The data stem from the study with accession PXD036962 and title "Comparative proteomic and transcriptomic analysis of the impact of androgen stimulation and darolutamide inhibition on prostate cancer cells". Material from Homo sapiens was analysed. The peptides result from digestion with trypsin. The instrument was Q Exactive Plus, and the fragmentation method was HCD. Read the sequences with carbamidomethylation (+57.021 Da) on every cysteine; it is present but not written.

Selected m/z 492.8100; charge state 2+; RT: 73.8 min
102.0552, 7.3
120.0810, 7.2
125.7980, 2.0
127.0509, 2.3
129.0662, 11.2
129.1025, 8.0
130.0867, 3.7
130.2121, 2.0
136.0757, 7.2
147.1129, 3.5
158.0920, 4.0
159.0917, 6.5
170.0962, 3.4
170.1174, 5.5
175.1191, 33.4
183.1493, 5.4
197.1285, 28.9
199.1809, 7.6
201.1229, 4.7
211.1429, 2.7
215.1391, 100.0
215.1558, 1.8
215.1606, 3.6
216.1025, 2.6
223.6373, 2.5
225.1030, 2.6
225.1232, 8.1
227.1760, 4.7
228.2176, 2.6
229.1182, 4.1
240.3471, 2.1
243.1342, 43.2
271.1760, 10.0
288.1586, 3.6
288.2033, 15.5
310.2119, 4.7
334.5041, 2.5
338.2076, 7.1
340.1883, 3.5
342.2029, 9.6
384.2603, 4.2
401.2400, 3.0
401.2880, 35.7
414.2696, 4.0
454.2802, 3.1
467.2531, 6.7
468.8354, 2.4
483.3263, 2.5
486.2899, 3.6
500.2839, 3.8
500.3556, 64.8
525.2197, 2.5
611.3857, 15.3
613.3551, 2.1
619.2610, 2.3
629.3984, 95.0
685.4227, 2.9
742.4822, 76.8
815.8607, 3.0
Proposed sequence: EIIEVILR - secure
Molecular formula: C45H81N11O13
Monoisotopic mass: 983.6015 Da
Precursor mass error: +4.0 ppm
Intensity explained: 77%
Bonds covered: 6 of 7
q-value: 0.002
Species: Homo sapiens
Precursor neutral mass: 983.605 Da
Stretches of unproven order: E1-I2
Peak assignments: 215.1391: a2, 629.3984: y5, 742.4822: y6, 500.3556: y4, 243.1342: b2, 401.2880: y3, 175.1191: y1, 288.2033: y2, 611.3857: y5-H2O, 271.1760: y2-NH3, 342.2029: int. IEV, 225.1232: b2-H2O, 199.1809: int. II-CO, 102.0552: a1, 338.2076: b3-H2O, 467.2531: b4-H2O, 201.1229: int. EV-CO, 227.1760: int. II, 384.2603: y3-NH3, 229.1182: int. EV, 158.0920: y1-NH3, 483.3263: y4-NH3